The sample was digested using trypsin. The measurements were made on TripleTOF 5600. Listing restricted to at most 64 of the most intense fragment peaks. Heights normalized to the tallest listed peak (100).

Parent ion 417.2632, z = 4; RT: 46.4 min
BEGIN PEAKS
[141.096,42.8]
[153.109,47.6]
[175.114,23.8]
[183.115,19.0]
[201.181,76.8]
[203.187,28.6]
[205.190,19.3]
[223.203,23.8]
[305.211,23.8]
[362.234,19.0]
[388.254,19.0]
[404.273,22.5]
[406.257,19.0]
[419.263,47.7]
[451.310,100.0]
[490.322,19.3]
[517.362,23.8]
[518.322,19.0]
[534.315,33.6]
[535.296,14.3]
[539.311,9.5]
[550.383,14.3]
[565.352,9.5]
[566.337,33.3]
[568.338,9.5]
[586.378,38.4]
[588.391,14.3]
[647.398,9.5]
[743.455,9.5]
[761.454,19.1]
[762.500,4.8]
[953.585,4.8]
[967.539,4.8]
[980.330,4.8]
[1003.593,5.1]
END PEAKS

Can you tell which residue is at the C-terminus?
That is lysine (K).

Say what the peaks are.
- y1 +K(+304.21), 451.310
- y2 +D, 566.337
- b1 +(+304.21)-T, 406.257
- b2 +Q, 534.315
- b3 +L, 647.398
- b4 +N, 761.454
- intact tag, 305.211

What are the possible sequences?
(+304.21)-TQLNLLLDK(+304.21)
Confidence: 0.99
Alternative assignments: none